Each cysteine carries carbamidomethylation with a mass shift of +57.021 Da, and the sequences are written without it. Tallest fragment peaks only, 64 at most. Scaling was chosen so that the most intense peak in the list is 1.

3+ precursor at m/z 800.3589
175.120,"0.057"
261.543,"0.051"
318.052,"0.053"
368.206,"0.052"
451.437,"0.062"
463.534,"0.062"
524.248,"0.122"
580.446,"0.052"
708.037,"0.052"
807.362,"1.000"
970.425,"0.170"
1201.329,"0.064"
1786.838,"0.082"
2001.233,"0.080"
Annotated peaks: y(7) = 807.362, y(8) = 970.425, y(4) = 524.248, y(1) = 175.120
Proposed sequence: TGDNVYMKYNDKYPADYADR
Conf.: 0.60
Alternative assignments: another sequence or form (0.40)

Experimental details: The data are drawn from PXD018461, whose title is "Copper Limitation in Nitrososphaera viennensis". organism=Nitrososphaera viennensis EN76. Sample conditions: strain: EN76; material: cells; treatment: copper limitation (TETA chelator); time: 13 days; extract: TRIzol protein extract. The protein sample was treated with trypsin for digestion. Acquired on Q Exactive Plus. These are deconvoluted peaks, so an ion of higher charge, the precursor included, can appear at its 1+ m/z.